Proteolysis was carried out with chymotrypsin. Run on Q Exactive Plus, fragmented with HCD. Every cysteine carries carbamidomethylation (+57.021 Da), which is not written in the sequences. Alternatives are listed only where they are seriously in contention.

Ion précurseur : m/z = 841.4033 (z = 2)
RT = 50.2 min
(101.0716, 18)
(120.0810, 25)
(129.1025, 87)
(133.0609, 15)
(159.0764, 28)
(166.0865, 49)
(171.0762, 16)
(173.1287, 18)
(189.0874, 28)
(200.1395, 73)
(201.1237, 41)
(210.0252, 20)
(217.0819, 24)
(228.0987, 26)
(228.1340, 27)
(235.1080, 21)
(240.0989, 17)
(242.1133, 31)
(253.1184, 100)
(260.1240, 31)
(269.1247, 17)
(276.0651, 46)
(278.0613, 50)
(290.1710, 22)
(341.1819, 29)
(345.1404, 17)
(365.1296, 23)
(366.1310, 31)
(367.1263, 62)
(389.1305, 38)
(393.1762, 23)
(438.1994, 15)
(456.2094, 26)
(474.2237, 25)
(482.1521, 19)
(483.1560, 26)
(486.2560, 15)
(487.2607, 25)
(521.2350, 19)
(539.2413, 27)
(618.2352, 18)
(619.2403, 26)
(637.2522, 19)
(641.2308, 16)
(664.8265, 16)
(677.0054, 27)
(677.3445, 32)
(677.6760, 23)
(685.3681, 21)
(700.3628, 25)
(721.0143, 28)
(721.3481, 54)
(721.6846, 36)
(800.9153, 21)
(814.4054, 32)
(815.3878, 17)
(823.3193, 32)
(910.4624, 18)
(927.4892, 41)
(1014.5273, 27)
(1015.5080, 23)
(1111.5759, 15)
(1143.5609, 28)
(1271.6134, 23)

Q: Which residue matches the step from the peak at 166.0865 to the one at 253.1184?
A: The spacing comes out at 87.0319. That corresponds to serine (S), residue mass 87.0320.

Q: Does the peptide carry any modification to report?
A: No, nothing to report.

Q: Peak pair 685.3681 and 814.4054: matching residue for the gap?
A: The separation is 129.0373, consistent with glutamate (E) at residue mass 129.0426.

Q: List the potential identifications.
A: NLKSNQELSEQGTSF [99%]

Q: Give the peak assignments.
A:
| m/z | ion |
|---|---|
| 101.0716 | imm Q |
| 120.0810 | imm F |
| 166.0865 | y1 |
| 200.1395 | a2 |
| 228.1340 | b2 |
| 235.1080 | y2-H2O |
| 253.1184 | y2 |
| 345.1404 | int. SEQ |
| 393.1762 | y4-H2O |
| 521.2350 | y5-H2O |
| 539.2413 | y5 |
| 664.8265 | b12++ |
| 685.3681 | b6 |
| 814.4054 | b7 |
| 910.4624 | b8-NH3 |
| 927.4892 | b8 |
| 1014.5273 | b9 |
| 1143.5609 | b10 |
| 1271.6134 | b11 |

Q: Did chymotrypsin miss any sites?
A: Number missed: 2, directly after L2 and L8.

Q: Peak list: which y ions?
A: y1, y2 and y5.

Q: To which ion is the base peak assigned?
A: Ion: y2. m/z: 253.1184. Corresponds to the last 2 residues (SF), charge 1+.

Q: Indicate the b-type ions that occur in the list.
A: b2, b6, b7, b8, b9, b10, b11 and b12.